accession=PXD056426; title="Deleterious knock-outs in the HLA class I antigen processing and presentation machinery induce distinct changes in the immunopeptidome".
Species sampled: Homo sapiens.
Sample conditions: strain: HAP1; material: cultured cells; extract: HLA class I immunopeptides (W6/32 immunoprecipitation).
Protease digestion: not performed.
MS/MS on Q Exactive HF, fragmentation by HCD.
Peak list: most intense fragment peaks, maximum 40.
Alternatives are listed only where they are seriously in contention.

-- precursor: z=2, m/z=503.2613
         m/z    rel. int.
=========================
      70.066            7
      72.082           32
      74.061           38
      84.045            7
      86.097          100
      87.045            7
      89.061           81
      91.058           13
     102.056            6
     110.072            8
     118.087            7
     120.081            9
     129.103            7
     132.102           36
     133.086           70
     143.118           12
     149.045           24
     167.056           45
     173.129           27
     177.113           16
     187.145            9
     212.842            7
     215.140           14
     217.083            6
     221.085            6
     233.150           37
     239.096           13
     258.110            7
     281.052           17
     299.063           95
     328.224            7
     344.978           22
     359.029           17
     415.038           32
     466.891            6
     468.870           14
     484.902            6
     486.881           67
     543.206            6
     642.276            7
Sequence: QESESVLTL
How sure: 80%
Alternative assignments: TLLDNTDTI (confidence 5%); something unlisted (confidence 15%)
Different peptides fit this precursor.
Neutral mass: 1004.508 Da
Peak identities (top candidate):
72.08,immonium V
74.06,immonium T
84.05,immonium E-H2O
86.10,immonium L/I
102.06,immonium E
132.10,y1
215.14,y2-H2O
233.15,y2
258.11,b2
328.22,y3-H2O
543.21,b5-H2O
642.28,b6-H2O